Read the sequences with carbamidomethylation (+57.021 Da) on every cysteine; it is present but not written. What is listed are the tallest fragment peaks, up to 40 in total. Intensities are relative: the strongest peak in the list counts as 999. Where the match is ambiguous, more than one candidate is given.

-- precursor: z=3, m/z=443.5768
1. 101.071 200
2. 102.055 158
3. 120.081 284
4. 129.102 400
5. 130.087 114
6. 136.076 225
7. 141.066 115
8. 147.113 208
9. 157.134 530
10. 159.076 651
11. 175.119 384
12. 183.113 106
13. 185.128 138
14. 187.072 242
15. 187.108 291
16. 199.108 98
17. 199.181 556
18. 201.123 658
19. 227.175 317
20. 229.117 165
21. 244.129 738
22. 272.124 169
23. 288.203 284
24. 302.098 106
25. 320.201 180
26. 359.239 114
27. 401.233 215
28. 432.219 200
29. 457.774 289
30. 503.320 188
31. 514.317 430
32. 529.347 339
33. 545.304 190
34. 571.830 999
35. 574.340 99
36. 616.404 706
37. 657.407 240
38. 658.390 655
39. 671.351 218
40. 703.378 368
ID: DADLIVREEIR, probability 0.99
PTMs: none; Molecular formula: C56H97N17O20; Matched intensity: 30%; Bonds covered: 6 of 10; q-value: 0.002; Residues whose order the peaks leave open: D1-A2, V6-E9
Peak annotations: 102.055 imm(E) | 159.076 a2 | 175.119 y1 | 187.072 b2 | 288.203 y2 | 302.098 b3 | 401.233 y6 2+ | 457.774 y7 2+ | 514.317 y8 2+ | 571.830 y9 2+

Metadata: The study examines how naturally resistant marine Synechococcus cyanobacteria resist infection by specialist and generalist cyanophages, and whether resistance acts outside the cell (blocking entry) or inside it (arrest during infection). Proteomics was run on cyanobacterial cultures infected with cyanophages, plus an uninfected culture. Experimental condition: organism: Synechococcus; treatment: cyanophage infection. Proteolysis was carried out with trypsin. Fragmentation by HCD; spectra measured on Q Exactive.